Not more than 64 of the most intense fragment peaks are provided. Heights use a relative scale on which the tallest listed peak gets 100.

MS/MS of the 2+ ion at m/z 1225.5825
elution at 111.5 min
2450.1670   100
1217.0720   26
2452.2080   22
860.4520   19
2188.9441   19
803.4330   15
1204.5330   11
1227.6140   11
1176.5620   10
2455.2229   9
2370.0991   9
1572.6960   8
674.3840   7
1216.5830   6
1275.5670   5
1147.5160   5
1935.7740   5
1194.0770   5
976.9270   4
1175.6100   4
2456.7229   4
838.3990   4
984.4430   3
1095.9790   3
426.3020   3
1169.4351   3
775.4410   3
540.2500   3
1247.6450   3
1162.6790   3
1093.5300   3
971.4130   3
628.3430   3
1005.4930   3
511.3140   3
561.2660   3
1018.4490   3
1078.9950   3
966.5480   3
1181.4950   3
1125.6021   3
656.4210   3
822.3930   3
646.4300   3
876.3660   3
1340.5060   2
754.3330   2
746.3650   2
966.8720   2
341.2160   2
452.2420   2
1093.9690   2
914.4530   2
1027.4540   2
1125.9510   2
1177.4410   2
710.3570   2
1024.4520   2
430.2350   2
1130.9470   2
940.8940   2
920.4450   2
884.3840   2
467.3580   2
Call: GALVLGYEGW(+15.99)LAGYQM(+15.99)NFETAK
Certainty: uncertain, 40%
Measured neutral mass: 2449.150 Da
Identified fragments: y8 at 984.4430; y9 at 1147.5160; y10 at 1204.5330; y11 at 1275.5670; b4 at 341.2160; b6 at 511.3140; b7 at 674.3840; b8 at 803.4330; b9 at 860.4520; b11 at 1175.6100; y4-H2O at 430.2350; y8-CH4SO at 920.4450; y13-H2O at 1572.6960; p-H2O^2 at 1216.5830; p-NH3^2 at 1217.0720; p at 2450.1670

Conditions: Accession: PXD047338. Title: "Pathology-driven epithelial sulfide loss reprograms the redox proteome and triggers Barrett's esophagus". Source species: Homo sapiens. Conditions of this sample: material: esophageal biopsy. The protease here was trypsin. Acquired on timsTOF Pro 2.